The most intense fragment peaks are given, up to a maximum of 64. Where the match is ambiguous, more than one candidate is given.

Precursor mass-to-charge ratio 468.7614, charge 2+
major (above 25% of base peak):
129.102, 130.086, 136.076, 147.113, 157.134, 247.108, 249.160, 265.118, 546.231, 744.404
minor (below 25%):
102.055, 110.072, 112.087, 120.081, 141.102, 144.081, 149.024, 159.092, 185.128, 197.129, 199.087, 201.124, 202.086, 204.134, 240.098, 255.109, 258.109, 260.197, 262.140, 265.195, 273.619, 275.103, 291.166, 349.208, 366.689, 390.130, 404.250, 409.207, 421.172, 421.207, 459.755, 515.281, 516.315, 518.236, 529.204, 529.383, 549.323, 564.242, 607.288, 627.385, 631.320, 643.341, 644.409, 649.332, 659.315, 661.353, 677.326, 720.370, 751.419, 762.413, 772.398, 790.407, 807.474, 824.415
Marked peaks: y1 +K 147.113, y2 +L 260.197, y4 +RL 529.383, y4²⁺ 265.195, y5 +D 644.409, y6 +Y 807.474, b4 564.242, b5 +L 677.326, b6 +L 790.407, y1-H2O 129.102, y1-NH3 130.086, y5-NH3 627.385, b2-H2O 275.103, b3-H2O 390.130, b4-H2O 546.231, b4-H2O²⁺ 273.619, b5-H2O 659.315, b6-H2O 772.398, a1 102.055, a2 265.118, a5 649.332, a6 762.413, precursor-H2O²⁺ 459.755, immonium R-NH3 112.087, immonium Y 136.076
Peptide matches:
1. EYDRLLK | 0.99
Elemental formula: C42H69N11O13
Calculated monoisotopic mass: 935.5076 Da
Precursor error: +0.7 ppm
Explained intensity: 61%
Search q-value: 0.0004
Taxon: Mus musculus
Further peaks fit a co-eluting peptide: LYEQLSGK [z=2] - y2 204.134, y3 291.166, y4 404.250, y6 661.353, y7 824.415

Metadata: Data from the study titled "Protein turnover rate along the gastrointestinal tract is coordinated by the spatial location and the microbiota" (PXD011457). organism=Mus musculus. The sample: fraction: SAX fraction pH 3. The digesting enzyme was trypsin. Frag. method: HCD.